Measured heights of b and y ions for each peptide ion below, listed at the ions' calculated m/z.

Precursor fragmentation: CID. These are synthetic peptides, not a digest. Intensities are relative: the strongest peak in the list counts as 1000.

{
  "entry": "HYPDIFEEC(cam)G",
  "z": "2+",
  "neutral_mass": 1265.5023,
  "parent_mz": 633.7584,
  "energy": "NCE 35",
  "peakList": [[236.070, 255, "y2+"], [301.130, 29, "b2+"], [365.113, 180, "y3+"], [387.184, 29, "b6++"], [398.182, 5, "b3+"], [451.706, 33, "b7++"], [494.155, 194, "y4+"], [513.209, 74, "b4+"], [516.227, 350, "b8++"], [596.242, 1000, "b9++"], [626.293, 396, "b5+"], [641.224, 95, "y5+"], [754.308, 56, "y6+"], [773.362, 408, "b6+"], [869.335, 13, "y7+"], [902.404, 415, "b7+"], [966.387, 19, "y8+"], [1031.447, 541, "b8+"], [1129.451, 79, "y9+"]]
}

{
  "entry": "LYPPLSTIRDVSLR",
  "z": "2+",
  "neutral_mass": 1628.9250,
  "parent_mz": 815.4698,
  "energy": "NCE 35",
  "peakList": [[277.155, 13, "b2+"], [288.203, 8, "y2+"], [374.207, 10, "b3+"], [375.235, 44, "y3+"], [471.260, 14, "b4+"], [474.303, 438, "y4+"], [480.285, 14, "y8++"], [521.308, 20, "b9++"], [580.343, 18, "y10++"], [584.344, 20, "b5+"], [589.330, 67, "y5+"], [628.356, 27, "b11++"], [671.376, 57, "b6+"], [671.872, 57, "b12++"], [677.396, 1000, "y12++"], [728.414, 27, "b13++"], [745.432, 25, "y6+"], [758.928, 103, "y13++"], [772.424, 69, "b7+"], [858.516, 26, "y7+"], [885.508, 9, "b8+"], [959.563, 19, "y8+"], [1041.609, 43, "b9+"], [1046.595, 24, "y9+"], [1156.636, 501, "b10+"], [1159.679, 15, "y10+"], [1255.704, 30, "b11+"], [1256.732, 40, "y11+"], [1342.737, 6, "b12+"], [1353.785, 23, "y12+"], [1455.821, 93, "b13+"]]
}

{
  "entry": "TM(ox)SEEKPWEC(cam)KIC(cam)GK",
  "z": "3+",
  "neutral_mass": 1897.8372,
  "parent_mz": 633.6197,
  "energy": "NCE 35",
  "peakList": [[204.134, 3, "y2+"], [239.128, 1, "y4++"], [249.090, 63, "b2+"], [303.176, 3, "y5++"], [336.122, 11, "b3+"], [361.655, 5, "b6++"], [364.165, 20, "y3+"], [383.191, 51, "y6++"], [410.181, 6, "b7++"], [465.165, 11, "b4+"], [477.249, 39, "y4+"], [503.221, 11, "b8++"], [540.752, 14, "y8++"], [567.742, 17, "b9++"], [589.278, 107, "y9++"], [594.208, 41, "b5+"], [605.344, 58, "y5+"], [647.758, 29, "b10++"], [653.326, 80, "y10++"], [717.847, 79, "y11++"], [722.303, 13, "b6+"], [765.375, 45, "y6+"], [768.347, 17, "b12++"], [782.368, 89, "y12++"], [819.355, 6, "b7+"], [825.884, 1000, "y13++"], [848.362, 23, "b13++"], [876.873, 13, "b14++"], [894.417, 19, "y7+"], [899.402, 19, "y14++"], [1005.435, 13, "b8+"], [1080.496, 3, "y8+"], [1134.477, 17, "b9+"], [1177.549, 31, "y9+"], [1294.508, 2, "b10+"], [1305.644, 1, "y10+"], [1434.687, 1, "y11+"], [1535.687, 1, "b12+"]]
}